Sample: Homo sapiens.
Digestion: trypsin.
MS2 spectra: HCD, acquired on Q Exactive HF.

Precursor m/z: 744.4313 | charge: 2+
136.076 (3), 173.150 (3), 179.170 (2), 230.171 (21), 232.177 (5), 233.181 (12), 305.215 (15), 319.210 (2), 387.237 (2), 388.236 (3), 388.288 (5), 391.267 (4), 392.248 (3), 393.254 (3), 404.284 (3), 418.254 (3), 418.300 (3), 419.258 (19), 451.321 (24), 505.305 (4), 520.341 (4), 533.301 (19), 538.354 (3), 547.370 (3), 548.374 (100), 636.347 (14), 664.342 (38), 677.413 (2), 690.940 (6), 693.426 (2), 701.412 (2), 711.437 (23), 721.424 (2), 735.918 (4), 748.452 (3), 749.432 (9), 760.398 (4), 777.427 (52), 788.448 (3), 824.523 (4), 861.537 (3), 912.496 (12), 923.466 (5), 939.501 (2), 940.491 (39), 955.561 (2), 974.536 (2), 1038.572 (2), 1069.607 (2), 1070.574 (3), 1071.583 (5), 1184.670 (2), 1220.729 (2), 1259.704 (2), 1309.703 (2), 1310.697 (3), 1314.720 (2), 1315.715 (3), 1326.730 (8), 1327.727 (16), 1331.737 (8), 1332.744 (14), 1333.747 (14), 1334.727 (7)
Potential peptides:
  [+304.2071]-NNMLYPK[+304.2071] - high, 99%
Mods: a TMTpro tag on the N-terminus and a TMTpro tag on K7; Elemental formula: C55[13C]14H112N12[15N]4O17S; Mass error: +1.2 ppm; Measured neutral mass: 1486.848 Da; Termini: one end was not made by the enzyme; Order not shown by the fragments: none
Fragment ions:
mz,ion
451.321,y1
548.374,y2
711.437,y3
824.523,y4
955.561,y5
1069.607,y6
419.258,b1
533.301,b2
664.342,b3
777.427,b4
940.491,b5
693.426,y3-H2O
760.398,b4-NH3
923.466,b5-NH3
391.267,a1
505.305,a2
636.347,a3
749.432,a4
912.496,a5
735.918,parent-NH3^2
136.076,imm. Y
305.215,cleaved tag